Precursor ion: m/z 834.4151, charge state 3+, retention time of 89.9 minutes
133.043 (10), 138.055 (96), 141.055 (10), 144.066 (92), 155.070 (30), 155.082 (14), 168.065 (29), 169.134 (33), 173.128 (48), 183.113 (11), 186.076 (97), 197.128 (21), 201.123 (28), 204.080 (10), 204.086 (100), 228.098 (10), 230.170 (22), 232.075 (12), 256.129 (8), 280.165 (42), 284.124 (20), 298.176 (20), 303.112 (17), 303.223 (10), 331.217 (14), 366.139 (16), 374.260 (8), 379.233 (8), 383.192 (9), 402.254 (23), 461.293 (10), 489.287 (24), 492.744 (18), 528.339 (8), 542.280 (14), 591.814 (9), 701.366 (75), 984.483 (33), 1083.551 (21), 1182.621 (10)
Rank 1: [TMT6plex]-TASPDPGEVVSSAC[Carbamidomethyl]AADEPVTVL - probable
Molecular formula: C103[13C]4H174N25[15N]O40S; Theoretical neutral mass: 2500.2206 Da; Precursor mass error: +1.2 ppm; Cleavages seen: 8 of 22; Species: Homo sapiens; Neutral mass: 2500.223 Da; Order not fixed by the main ion series: P4-D5, P6-E8, S11-E18, P19-L23
Peak labels: 528.339: y5 | 331.217: b1 +[TMT6plex]-T | 402.254: b2 +A | 489.287: b3 +S | 701.366: b5 +PD | 984.483: b8 +PGE | 1083.551: b9 +V | 1182.621: b10 +V | 303.223: a1 | 374.260: a2 | 461.293: a3 | 256.129: internal ASP | 280.165: internal PVT-18 | 284.124: internal PGE | 298.176: internal PVT | 303.112: internal AC[Carbamidomethyl]A | 383.192: internal PGEV | 133.043: imm(C(cam)) | 230.170: cleaved tag

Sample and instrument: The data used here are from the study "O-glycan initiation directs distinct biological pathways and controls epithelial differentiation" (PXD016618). The sample under study is from Homo sapiens. Sample conditions: run type: fraction series; strain: HaCaT; material: keratinocyte cell line; extract: Jacalin lectin enriched desialylated O-glycopeptides; method: TMT10plex, Orbitrap Fusion, HCD/ETD; mixed conditions: wild type, GALNT1 knockout, GALNT2 knockout, GALNT3 knockout (three clones each); fraction: high pH fraction 2. The digest was prepared with trypsin.